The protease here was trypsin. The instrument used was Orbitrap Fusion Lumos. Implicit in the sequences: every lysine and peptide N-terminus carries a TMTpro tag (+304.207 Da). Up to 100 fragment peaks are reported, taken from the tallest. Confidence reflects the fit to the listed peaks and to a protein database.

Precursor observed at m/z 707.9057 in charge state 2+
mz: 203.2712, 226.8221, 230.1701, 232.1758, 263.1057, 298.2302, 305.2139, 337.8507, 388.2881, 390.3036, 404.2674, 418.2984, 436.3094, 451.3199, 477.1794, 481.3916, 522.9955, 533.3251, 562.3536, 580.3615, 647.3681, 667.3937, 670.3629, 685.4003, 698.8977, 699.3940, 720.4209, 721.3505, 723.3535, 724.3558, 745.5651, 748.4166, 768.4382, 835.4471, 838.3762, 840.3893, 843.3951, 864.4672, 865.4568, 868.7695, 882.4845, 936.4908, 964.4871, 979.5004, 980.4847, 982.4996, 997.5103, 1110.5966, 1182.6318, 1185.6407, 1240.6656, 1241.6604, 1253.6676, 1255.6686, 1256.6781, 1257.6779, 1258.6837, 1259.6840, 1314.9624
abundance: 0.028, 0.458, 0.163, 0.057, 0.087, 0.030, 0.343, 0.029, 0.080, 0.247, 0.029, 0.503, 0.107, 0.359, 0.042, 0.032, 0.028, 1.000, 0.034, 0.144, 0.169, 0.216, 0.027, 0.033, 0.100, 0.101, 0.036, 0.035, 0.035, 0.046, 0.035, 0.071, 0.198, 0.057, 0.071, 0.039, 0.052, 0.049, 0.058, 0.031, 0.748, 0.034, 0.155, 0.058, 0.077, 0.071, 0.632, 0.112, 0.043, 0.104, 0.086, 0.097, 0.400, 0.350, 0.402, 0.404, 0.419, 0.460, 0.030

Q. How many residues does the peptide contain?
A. Peptide length = 7 residues.

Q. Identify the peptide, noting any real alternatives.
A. IN[Deamidated]NTSEK (99%)

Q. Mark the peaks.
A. 305.21 -> intact tag | 390.30 -> a1 | 418.30 -> b1 | 451.32 -> y1 | 533.33 -> b2 | 562.35 -> y2-H2O | 580.36 -> y2 | 647.37 -> b3 | 667.39 -> y3 | 698.90 -> parent-H2O^2 | 699.39 -> parent-NH3^2 | 720.42 -> a4 | 748.42 -> b4 | 768.44 -> y4 | 835.45 -> b5 | 864.47 -> y5-H2O | 865.46 -> y5-NH3 | 882.48 -> y5 | 936.49 -> a6 | 964.49 -> b6 | 979.50 -> y6-H2O | 980.48 -> y6-NH3 | 997.51 -> y6

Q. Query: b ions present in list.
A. b1, b2, b3, b4, b5 and b6.